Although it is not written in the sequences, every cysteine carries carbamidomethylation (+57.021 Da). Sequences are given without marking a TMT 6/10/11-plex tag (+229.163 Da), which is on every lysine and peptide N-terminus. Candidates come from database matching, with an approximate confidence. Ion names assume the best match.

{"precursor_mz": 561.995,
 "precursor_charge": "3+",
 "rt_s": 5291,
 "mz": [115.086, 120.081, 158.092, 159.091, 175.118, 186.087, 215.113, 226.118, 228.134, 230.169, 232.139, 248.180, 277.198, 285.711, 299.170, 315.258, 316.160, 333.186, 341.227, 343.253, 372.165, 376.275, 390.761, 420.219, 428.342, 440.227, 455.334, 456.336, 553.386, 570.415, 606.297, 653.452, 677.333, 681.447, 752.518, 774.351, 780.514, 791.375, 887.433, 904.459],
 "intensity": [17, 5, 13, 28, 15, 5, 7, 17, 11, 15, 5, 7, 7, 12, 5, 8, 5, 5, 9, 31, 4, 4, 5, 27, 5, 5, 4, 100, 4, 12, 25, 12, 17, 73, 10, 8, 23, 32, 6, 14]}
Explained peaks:
y1-NH3 158.09
imm(W) 159.09
y1 175.12
int. NA 186.09
y2-NH3 215.11
int. PQ 226.12
int. QV 228.13
tag ion 230.17
y2 232.14
int. LNA 299.17
a1 315.26
y3-NH3 316.16
y3 333.19
b1 343.25
int. NAW 372.17
y4 420.22
a2 428.34
b2 456.34
b3 553.39
y5 606.30
a4 653.45
y6 677.33
b4 681.45
a5 752.52
y7-NH3 774.35
b5 780.51
y7 791.38
y8-NH3 887.43
y8 904.46
Plausible peptides:
1) LLPQVLNAWSTGR (0.99)
Modified residues: only the fixed ones | Elemental formula: C74[13C]4H127N20[15N]O20 | Backbone bonds with an ion: 12 of 12 | Taxon: Mus musculus | Observed mass: 1682.963 Da | Order taken from the database: none

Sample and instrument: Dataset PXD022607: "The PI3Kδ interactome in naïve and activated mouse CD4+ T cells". This one is from Mus musculus. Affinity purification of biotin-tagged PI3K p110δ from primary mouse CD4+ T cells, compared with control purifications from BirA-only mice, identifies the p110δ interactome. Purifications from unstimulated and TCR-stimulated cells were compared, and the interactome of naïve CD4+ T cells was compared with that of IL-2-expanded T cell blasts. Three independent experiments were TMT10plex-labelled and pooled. For digestion, trypsin was used. Setup: Q Exactive Plus, HCD.